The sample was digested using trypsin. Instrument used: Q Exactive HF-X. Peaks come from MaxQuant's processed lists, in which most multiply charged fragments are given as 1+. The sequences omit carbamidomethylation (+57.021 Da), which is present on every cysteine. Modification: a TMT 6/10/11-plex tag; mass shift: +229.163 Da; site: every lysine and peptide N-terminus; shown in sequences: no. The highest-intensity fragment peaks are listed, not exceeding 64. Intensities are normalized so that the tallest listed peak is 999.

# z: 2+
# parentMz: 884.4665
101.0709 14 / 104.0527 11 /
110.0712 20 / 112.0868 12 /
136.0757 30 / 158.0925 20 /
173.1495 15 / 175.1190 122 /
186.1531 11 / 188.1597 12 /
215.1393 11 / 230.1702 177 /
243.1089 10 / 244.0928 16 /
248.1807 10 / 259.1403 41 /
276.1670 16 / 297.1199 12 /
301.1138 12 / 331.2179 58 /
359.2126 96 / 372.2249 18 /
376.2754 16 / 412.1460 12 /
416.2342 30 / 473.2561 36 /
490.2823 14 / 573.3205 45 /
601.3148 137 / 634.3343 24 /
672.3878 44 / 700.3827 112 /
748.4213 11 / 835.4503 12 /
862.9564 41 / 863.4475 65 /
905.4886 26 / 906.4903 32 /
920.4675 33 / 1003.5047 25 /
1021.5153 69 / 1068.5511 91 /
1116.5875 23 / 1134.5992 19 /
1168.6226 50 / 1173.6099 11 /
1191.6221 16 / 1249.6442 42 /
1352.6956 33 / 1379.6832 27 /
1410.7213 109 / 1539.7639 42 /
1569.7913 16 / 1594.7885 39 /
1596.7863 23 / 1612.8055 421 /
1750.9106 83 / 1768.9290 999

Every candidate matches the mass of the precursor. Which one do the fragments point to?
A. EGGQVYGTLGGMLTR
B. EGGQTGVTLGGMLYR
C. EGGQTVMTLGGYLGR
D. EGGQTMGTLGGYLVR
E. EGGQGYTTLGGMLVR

It's A: EGGQVYGTLGGMLTR. Match counts for b and y ions: 17 for A, 6 for B, 6 for C, 6 for D and 6 for E.

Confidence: 0.99
Peak annotations:
175.1190	y1
276.1670	y2
634.3343	y6
905.4886	y9
1068.5511	y10
1352.6956	y13
359.2126	b1
416.2342	b2
473.2561	b3
601.3148	b4
700.3827	b5
863.4475	b6
920.4675	b7
1021.5153	b8
1134.5992	b9
1191.6221	b10
1379.6832	b12
158.0925	y1-NH3
259.1403	y2-NH3
372.2249	y3-NH3
1003.5047	b8-H2O
1116.5875	b9-H2O
1173.6099	b10-H2O
331.2179	a1
573.3205	a4
672.3878	a5
835.4503	a6
243.1089	GGQ internal
101.0709	Imm-Q
104.0527	Imm-M
112.0868	Imm-R-NH3
136.0757	Imm-Y
230.1702	intact tag